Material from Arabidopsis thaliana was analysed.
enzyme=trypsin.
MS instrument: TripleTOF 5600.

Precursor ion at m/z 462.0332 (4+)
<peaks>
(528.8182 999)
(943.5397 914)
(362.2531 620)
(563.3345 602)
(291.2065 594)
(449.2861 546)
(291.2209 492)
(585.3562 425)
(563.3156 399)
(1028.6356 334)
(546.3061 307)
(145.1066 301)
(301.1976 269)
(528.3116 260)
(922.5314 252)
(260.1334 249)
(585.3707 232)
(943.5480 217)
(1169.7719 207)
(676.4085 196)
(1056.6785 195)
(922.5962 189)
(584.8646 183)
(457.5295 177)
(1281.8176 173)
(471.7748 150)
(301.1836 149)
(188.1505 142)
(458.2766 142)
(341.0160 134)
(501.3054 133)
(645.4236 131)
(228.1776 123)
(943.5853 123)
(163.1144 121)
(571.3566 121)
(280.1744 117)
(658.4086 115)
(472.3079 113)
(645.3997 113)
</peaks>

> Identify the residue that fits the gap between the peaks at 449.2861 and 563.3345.
The peaks are 114.0484 apart, matching asparagine (N) with residue mass 114.0429.

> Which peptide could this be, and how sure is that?
[+144.1021]-DIK[+144.1021]PSNLLINSAK[+144.1021]
Estimated confidence: 99%
Not ruled out: none close

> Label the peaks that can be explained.
362.2531 (y2), 449.2861 (y3), 563.3345 (y4), 676.4085 (y5), 260.1334 (b1), 645.4236 (b3), 943.5480 (b6), 528.8182 (b7^2+), 585.3562 (b8^2+), 546.3061 (y4-NH3), 658.4086 (y5-H2O), 457.5295 (p-H2O^4+)

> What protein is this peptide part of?
Mitogen-activated protein kinase kinase 4 (MKK4, O80397), residues 196 to 208; the same sequence is also encoded elsewhere (other genes: 1).